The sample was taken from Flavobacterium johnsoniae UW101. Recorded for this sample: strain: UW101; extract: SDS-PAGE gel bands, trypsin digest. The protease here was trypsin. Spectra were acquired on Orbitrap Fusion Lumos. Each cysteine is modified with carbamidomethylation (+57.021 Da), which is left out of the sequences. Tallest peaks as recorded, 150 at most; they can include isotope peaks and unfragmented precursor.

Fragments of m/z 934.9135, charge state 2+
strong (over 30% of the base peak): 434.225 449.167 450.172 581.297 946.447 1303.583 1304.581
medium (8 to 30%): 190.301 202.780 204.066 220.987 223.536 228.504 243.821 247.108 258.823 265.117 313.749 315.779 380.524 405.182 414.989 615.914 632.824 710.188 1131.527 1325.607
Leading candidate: SDYTVGDGQTTYFTDAK [90%]
Elemental formula: C81H117N19O32; Calculated monoisotopic mass: 1867.8112 Da; Error: +0.7 ppm; Backbone bonds with an ion: 5 of 16; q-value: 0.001; Species: Flavobacterium johnsoniae; Precursor neutral mass: 1867.812 Da; Residues the ladder does not order: S1-V5, G6-D7, G8-Q9, T10-Y12, T14-K17
Marked peaks: 449.17: b(4)-H2O; 1303.58: y(12); 581.30: y(5); 1304.58: y(12) isotope; 946.45: y(8); 450.17: b(4)-H2O isotope; 434.23: y(4); 247.11: YT-H2O internal; 1131.53: y(10); 265.12: YT internal